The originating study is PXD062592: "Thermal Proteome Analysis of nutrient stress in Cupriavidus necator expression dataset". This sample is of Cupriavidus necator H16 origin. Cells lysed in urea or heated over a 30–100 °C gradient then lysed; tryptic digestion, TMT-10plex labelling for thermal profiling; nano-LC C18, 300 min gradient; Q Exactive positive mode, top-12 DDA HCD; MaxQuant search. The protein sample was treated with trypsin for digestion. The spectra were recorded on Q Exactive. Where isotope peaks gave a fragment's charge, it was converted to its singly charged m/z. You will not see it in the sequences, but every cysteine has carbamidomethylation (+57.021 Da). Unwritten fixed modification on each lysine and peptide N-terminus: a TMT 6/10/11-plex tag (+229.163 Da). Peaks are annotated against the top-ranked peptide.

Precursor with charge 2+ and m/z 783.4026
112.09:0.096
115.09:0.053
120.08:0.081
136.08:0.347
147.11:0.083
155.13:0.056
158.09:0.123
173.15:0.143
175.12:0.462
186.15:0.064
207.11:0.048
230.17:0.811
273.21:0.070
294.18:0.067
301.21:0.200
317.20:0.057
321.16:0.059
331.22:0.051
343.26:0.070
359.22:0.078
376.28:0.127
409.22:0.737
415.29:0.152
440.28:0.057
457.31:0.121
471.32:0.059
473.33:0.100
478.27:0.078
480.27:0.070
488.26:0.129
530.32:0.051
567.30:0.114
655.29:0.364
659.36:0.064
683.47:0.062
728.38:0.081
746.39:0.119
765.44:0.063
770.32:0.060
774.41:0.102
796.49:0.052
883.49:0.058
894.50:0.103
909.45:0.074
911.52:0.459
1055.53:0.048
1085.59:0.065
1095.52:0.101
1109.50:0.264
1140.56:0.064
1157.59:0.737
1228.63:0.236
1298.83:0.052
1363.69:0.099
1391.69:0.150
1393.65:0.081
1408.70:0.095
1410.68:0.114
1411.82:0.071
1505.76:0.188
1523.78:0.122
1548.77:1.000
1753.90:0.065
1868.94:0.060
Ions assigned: {"y(1)": 175.12, "y(3)": 409.22, "y(5)": 655.29, "y(6)": 770.32, "y(9)": 1109.50, "b(1)": 301.21, "b(2)": 457.31, "b(5)": 796.49, "b(6)": 911.52, "b(8)": 1157.59, "b(9)": 1228.63, "b(10)": 1391.69, "y(1)-NH3": 158.09, "y(2)-NH3": 321.16, "b(2)-NH3": 440.28, "b(6)-NH3": 894.50, "b(8)-NH3": 1140.56, "a(1)": 273.21, "a(10)": 1363.69, "precursor-H2O²⁺": 774.41, "imm. R-NH3": 112.09, "imm. Y": 136.08, "whole tag": 230.17}
Interpretation: ARPIEDMDAYR, confident
Modifications: only the fixed ones | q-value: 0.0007 | Protein's organism: Cupriavidus necator | Measured neutral mass: 1564.791 Da